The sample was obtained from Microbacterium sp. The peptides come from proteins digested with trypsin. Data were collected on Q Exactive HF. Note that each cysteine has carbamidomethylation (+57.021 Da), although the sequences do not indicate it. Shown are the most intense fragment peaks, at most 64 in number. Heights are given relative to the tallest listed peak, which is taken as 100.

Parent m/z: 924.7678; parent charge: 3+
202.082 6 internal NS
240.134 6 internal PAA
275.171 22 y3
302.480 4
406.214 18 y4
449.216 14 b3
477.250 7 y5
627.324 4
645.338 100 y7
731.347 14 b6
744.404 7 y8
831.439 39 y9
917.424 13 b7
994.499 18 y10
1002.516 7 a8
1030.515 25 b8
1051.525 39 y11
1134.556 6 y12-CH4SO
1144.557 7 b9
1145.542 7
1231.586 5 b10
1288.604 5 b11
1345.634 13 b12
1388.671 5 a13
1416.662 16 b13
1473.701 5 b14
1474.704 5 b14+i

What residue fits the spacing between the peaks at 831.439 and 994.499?
Spacing 163.060 -> tyrosine (Y), residue mass 163.063.

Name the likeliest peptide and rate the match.
YERPNAWLNSGGAGTM(ox)GYSVPAAMGAK, 0.99

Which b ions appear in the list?
b3, b6, b7, b8, b9, b10, b11, b12, b13 and b14.